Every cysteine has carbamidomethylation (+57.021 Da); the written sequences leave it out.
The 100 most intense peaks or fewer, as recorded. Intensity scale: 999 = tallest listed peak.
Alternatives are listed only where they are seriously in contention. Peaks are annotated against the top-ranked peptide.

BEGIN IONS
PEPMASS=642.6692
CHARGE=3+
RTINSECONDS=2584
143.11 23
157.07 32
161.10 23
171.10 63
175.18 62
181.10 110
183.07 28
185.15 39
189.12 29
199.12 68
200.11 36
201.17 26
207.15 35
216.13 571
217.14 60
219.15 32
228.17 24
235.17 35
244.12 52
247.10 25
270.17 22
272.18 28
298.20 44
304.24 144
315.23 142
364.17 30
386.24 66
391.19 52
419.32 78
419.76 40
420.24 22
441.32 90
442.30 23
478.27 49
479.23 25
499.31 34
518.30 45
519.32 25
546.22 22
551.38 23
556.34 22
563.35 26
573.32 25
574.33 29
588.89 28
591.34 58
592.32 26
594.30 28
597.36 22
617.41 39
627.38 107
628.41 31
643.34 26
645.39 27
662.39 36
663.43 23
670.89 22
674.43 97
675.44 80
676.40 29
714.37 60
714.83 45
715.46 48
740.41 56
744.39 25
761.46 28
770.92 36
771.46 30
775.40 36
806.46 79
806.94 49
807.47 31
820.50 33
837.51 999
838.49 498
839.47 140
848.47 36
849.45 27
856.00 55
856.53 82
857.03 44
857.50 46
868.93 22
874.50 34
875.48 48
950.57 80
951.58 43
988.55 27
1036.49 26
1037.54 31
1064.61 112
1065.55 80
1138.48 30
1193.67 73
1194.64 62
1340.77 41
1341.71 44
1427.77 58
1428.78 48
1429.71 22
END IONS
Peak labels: 175.18: y1, 304.24: y2, 441.32: y3, 627.38: y4, 740.41: y5, 837.51: y6, 950.57: y7, 1064.61: y8, 1193.67: y9, 597.36: y9^2, 1340.77: y10, 670.89: y10^2, 1427.77: y11, 714.37: y11^2, 770.92: y12^2, 806.46: y13^2, 856.00: y14^2, 216.13: b2, 315.23: b3, 386.24: b4, 499.31: b5, 820.50: y6-NH3, 199.12: b2-NH3, 298.20: b3-NH3, 442.30: y3 M+1, 628.41: y4 M+1, 838.49: y6 M+1, 951.58: y7 M+1, 1065.55: y8 M+1, 1194.64: y9 M+1, 1428.78: y11 M+1
Interpretation: SQVALSFENIPLWHER
Confidence: 99%
Could also be: none
Mods: none
Chemical formula: C88H132N24O25
Explained intensity: 59%
Protein: Adenylosuccinate lyase (Nmar_1455, A9A3T9)
Species: Nitrosopumilus maritimus
Precursor neutral mass: 1924.986 Da
Stretches of unproven order: S1-Q2

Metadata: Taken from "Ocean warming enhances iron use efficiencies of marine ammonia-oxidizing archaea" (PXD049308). Organism(s): Nitrosopumilus maritimus SCM1. The sample: strain: SCM1; material: whole cells; medium: trace metal clean medium with 1 mM ammonia. Proteins were cut into peptides with trypsin. Data were collected on Orbitrap Fusion. Fragment tolerance: 0.5 m/z.